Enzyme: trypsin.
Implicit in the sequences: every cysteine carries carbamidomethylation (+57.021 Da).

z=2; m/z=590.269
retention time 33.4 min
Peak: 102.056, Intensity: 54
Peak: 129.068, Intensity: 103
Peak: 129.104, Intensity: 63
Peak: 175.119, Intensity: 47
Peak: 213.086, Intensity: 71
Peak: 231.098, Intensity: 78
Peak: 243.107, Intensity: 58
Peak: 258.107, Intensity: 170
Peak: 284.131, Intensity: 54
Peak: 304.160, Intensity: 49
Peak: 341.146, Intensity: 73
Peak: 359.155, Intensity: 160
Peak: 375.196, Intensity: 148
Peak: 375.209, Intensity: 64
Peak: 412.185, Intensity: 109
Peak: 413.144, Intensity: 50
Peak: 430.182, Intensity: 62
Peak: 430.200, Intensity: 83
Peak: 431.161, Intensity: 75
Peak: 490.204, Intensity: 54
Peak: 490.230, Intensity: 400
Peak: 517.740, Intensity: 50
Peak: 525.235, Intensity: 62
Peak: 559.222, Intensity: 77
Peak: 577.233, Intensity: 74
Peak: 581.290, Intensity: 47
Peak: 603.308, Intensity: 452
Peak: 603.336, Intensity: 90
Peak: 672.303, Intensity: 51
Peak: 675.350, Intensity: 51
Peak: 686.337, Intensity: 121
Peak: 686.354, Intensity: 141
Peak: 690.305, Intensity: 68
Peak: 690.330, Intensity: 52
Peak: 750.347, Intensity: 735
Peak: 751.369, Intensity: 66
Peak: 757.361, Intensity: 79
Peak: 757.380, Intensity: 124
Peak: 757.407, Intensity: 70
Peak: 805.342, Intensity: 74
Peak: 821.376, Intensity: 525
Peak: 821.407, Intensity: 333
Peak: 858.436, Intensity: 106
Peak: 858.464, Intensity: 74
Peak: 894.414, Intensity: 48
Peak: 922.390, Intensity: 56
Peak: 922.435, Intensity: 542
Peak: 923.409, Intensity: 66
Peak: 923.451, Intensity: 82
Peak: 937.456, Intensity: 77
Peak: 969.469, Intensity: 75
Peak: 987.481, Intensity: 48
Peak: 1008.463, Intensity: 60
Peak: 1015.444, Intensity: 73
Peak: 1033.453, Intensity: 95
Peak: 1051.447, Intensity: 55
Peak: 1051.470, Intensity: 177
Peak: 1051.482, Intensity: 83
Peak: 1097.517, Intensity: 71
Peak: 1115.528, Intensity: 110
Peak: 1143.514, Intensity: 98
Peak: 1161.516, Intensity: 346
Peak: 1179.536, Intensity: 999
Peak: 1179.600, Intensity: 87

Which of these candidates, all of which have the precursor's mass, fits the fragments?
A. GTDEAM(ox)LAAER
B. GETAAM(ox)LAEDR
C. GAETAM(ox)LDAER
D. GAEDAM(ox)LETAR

Answer C: GAETAM(ox)LDAER. The number of matched b and y ions is 4 for A, 9 for B, 16 for C and 5 for D.

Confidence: near certain, 99%
Ions assigned:
  175.119 y(1)
  304.160 y(2)
  375.196 y(3)
  490.230 y(4)
  603.308 y(5)
  750.347 y(6)
  821.376 y(7)
  922.435 y(8)
  1051.470 y(9)
  129.068 b(2)
  258.107 b(3)
  359.155 b(4)
  430.200 b(5)
  577.233 b(6)
  690.305 b(7)
  805.342 b(8)
  757.380 y(7)-CH4SO
  858.436 y(8)-CH4SO
  1033.453 y(9)-H2O
  341.146 b(4)-H2O
  412.185 b(5)-H2O
  559.222 b(6)-H2O
  672.303 b(7)-H2O
  1179.536 precursor
  213.086 internal-ET-H2O
  231.098 internal-ET
  102.056 Imm-E